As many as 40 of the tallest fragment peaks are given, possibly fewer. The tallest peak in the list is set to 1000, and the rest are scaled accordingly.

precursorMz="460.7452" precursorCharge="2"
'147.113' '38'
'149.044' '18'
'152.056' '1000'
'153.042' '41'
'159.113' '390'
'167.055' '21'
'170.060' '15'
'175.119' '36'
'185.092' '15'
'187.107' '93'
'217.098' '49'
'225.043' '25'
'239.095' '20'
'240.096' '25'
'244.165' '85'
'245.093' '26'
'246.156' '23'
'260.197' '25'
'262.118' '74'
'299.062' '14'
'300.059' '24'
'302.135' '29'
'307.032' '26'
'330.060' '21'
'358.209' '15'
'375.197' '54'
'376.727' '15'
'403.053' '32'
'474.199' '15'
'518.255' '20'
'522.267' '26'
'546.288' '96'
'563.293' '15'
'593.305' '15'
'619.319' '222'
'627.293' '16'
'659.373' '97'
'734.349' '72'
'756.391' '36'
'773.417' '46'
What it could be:
  FNLSTNPK (0.99)
PTMs: none
Chemical formula: C41H65N11O13
Theoretical neutral mass: 919.4763 Da
Error: -0.5 ppm
Matched intensity: 19%
Cleavages seen: 6 of 7
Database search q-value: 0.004
Observed mass: 919.476 Da
Stretches of unproven order: S4-T5
Marked peaks: 147.11 -> y1, 244.17 -> y2, 245.09 -> b2-NH3, 262.12 -> b2, 358.21 -> y3, 375.20 -> b3, 546.29 -> y5, 659.37 -> y6, 756.39 -> y7-NH3, 773.42 -> y7

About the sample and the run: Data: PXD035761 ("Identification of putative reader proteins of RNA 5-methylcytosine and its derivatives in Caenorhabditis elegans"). Sample organism: Caenorhabditis elegans. Conditions of this sample: material: whole worm lysate, RNA bait pulldown; time: gravid adult; medium: NGM plates with E. coli HB101. Cleaved with trypsin. Acquired on Q Exactive. Fragment m/z values are singly charged equivalents where a charge could be assigned, and as recorded otherwise.